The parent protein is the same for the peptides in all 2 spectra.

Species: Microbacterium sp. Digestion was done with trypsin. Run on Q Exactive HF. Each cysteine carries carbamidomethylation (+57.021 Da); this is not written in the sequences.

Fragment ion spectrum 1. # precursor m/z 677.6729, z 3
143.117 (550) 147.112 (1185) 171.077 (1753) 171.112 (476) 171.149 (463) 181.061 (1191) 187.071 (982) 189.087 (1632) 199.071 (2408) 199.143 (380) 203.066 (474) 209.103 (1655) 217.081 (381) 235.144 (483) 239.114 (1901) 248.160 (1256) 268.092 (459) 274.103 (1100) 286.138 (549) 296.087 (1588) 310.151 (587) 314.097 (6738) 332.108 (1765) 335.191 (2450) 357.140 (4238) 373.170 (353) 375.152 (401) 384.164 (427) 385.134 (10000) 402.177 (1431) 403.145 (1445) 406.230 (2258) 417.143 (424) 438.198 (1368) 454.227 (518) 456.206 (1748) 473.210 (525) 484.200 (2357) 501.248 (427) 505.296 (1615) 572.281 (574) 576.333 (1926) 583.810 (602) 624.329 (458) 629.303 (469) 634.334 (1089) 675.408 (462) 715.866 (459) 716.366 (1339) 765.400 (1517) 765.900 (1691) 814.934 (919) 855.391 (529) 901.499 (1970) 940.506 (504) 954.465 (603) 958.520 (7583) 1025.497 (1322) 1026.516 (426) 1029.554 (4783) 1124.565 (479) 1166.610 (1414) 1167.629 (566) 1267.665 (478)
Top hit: ESDAVVYTHAGPEVAVASTK [confident, 99%]
Peaks accounted for:
AV-28 internal	143.12
y1	147.11
AV internal	171.11
VV-28 internal	171.15
DA internal	187.07
a2	189.09
b2-18	199.07
VV internal	199.14
SD internal	203.07
HA internal	209.10
b2	217.08
TH internal	239.11
y2	248.16
SDA internal	274.10
DAV internal	286.14
THA internal	310.15
b3-18	314.10
b3	332.11
y3	335.19
SDAV internal	373.17
a4	375.15
YTH-18 internal	384.16
b4-18	385.13
YTH internal	402.18
b4	403.15
y4	406.23
YTHA internal	473.21
b5-18	484.20
VYTH internal	501.25
y5	505.30
y6	576.33
y12(2+)	583.81
y13(2+)	634.33
y7	675.41
y14(2+)	715.87
y15(2+)	765.40
y15(2+) M+1	765.90
y16(2+)	814.93
y9	901.50
y10-18	940.51
y10	958.52
y11	1029.55
y12	1166.61
y13	1267.67

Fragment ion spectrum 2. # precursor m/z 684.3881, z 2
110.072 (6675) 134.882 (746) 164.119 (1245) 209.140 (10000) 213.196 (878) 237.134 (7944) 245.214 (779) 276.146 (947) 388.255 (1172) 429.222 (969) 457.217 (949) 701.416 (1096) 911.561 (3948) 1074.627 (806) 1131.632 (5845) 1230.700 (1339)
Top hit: HVGYPIALEGALK [confident, 99%]
Peaks accounted for:
H immonium	110.07
a2	209.14
b2	237.13
b3-18	276.15
y4	388.26
a4	429.22
b4	457.22
y7	701.42
y9	911.56
y10	1074.63
y11	1131.63
y12	1230.70

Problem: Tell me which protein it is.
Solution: Glutamine--fructose-6-phosphate transaminase (Isomerizing) (glmS, A0ACD4B807, Microbacterium maritypicum).

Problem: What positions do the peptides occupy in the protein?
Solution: ESDAVVYTHAGPEVAVASTK (387-406), HVGYPIALEGALK (476-488).

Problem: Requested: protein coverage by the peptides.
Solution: Of 615 residues, they cover 33 (5%).